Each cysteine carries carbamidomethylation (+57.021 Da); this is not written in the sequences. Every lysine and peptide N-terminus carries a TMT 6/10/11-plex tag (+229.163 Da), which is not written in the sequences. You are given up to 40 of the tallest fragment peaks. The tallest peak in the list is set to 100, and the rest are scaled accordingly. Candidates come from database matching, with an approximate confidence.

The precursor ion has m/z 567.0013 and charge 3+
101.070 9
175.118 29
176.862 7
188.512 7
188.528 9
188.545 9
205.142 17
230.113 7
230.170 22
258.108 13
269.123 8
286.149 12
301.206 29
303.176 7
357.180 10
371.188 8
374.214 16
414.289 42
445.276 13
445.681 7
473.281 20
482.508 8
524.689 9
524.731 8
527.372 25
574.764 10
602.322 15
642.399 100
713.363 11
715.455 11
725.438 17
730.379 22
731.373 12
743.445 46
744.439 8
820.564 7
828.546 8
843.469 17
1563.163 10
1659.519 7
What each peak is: {"175.118": "y1 +R", "303.176": "y2 +Q", "374.214": "y3 +A", "473.281": "y4 +V", "602.322": "y5 +E", "730.379": "y6 +Q", "843.469": "y7 +I", "301.206": "b1 +A", "414.289": "b2 +L", "527.372": "b3 +L", "642.399": "b4 +D", "743.445": "b5 +T", "286.149": "y2-NH3", "725.438": "b5-H2O", "715.455": "a5", "230.113": "internal-QE-CO", "258.108": "internal-QE", "357.180": "internal-QEV", "371.188": "internal-IQE", "101.070": "immonium Q", "230.170": "cleaved tag", "731.373": "y6 isotope", "744.439": "b5 isotope"}
Match: ALLDTIIQEVAQR
Match confidence: 0.99
Other candidates: none in contention
PTMs: only the fixed ones
Elemental formula: C72[13C]4H132N19[15N]O23
Calculated mass: 1697.9879 Da
Precursor mass error: -3.4 ppm
Intensity explained: 76%
Bond coverage: 12 of 12
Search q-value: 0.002

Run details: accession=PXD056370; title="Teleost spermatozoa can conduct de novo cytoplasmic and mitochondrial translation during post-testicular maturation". This sample is of Sparus aurata origin. FACS-isolated cells or sperm lysed in SDS; FASP tryptic digestion; TMT 6-plex (whole cell) or 10-plex (nuclear) labelling; SCX or high-pH RP fractionation; nanoLC-MS/MS on LTQ-Orbitrap XL (CID/HCD) or Orbitrap Fusion Lumos (SPS-MS3). For digestion, trypsin was used. Fragmentation method: HCD.